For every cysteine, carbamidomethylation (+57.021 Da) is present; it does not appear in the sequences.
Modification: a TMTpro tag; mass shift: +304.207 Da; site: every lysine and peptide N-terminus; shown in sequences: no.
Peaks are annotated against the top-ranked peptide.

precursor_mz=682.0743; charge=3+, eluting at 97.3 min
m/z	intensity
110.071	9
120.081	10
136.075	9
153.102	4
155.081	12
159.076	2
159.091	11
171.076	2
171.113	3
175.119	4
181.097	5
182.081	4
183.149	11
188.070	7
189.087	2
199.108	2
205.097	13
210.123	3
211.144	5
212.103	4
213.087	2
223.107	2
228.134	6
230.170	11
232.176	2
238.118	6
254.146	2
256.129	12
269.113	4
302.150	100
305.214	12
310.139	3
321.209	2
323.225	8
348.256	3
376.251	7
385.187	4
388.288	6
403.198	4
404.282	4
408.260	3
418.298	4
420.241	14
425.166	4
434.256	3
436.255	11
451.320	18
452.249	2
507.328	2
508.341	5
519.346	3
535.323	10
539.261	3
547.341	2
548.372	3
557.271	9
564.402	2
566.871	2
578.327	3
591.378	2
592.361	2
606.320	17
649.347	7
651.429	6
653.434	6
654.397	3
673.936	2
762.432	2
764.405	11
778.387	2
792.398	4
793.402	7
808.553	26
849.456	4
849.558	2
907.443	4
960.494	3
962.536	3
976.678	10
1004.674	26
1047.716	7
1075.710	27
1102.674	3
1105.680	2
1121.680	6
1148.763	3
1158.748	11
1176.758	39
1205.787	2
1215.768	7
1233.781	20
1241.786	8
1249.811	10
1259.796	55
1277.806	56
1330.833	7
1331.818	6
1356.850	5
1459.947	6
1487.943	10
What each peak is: 205.097: y_1 +W; 302.150: y_2 +P; 403.198: y_3 +T; 557.271: y_5 +PG; 376.251: b_1 +A; 808.553: b_2 +K; 1004.674: b_4 +PV; 1075.710: b_5 +A; 1176.758: b_6 +T; 1277.806: b_7 +T; 1487.943: b_9 +PI; 385.187: y_3-H2O; 539.261: y_5-H2O; 1158.748: b_6-H2O; 1259.796: b_7-H2O; 1356.850: b_8-H2O; 348.256: a_1; 976.678: a_4; 1047.716: a_5; 1148.763: a_6; 1249.811: a_7; 1459.947: a_9; 155.081: PG internal; 159.076: GT internal; 171.113: VA internal; 181.097: TP-H2O internal; 183.149: PI-CO internal; 199.108: TP internal; 211.144: PI internal; 238.118: PGT-H2O internal; 256.129: PGT internal; 159.091: Imm-W; 305.214: cleaved tag
Candidates:
  AKPVATTPIPGTPW [99%]
Calculated mass: 2043.2014 Da | Mass error: -0.2 ppm | Bond coverage: 10 of 13 | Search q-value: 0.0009 | Source protein: Transcription elongation regulator 1 (Tcerg1, Q8CGF7) | Protein positions: 523-536 | Protein's organism: Mus musculus | Measured neutral mass: 2043.201 Da | Specificity: one end was not made by the enzyme | Order not fixed by the main ion series: P3-V4, P8-I9, P10-G11

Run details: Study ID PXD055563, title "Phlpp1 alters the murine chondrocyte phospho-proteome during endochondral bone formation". Sample origin: Mus musculus. Conditions of this sample: material: chondrocytes; extract: total protein (unenriched); fraction: 06. The digesting enzyme was trypsin. For these measurements the instrument was Orbitrap Fusion Lumos.